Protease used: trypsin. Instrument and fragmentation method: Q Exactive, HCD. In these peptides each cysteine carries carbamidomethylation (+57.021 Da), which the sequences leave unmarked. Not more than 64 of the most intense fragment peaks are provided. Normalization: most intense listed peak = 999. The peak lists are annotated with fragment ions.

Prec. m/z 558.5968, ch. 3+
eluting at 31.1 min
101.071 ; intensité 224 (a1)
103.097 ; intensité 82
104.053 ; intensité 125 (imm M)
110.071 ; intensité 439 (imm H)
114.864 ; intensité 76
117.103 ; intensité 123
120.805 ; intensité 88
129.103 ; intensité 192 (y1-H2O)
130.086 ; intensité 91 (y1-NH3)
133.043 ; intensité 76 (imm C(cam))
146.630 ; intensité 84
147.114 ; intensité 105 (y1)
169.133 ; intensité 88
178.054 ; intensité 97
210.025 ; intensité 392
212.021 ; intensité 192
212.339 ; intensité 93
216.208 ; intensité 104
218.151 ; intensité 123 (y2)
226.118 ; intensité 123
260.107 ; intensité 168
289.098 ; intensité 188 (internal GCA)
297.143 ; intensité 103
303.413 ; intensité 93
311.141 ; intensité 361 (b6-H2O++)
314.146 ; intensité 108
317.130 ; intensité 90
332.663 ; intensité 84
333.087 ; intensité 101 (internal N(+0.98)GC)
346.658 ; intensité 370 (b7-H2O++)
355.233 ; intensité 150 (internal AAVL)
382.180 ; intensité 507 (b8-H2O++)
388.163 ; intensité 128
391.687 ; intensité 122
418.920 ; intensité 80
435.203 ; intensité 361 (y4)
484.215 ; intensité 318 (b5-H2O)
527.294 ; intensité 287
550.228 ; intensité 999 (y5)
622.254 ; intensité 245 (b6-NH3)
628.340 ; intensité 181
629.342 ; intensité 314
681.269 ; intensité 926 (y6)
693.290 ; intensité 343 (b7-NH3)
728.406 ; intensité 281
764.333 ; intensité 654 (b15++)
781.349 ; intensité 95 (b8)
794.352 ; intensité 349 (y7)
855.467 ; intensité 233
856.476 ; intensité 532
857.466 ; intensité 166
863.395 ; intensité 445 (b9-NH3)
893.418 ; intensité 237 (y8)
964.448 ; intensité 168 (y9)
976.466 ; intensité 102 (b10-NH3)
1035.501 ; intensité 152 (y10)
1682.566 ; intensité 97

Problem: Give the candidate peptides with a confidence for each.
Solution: QSSAQHAAVLMN(+0.98)GCAK, probability 0.99

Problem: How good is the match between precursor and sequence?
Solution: The theoretical m/z is 558.5960, which gives an error of +1.5 ppm.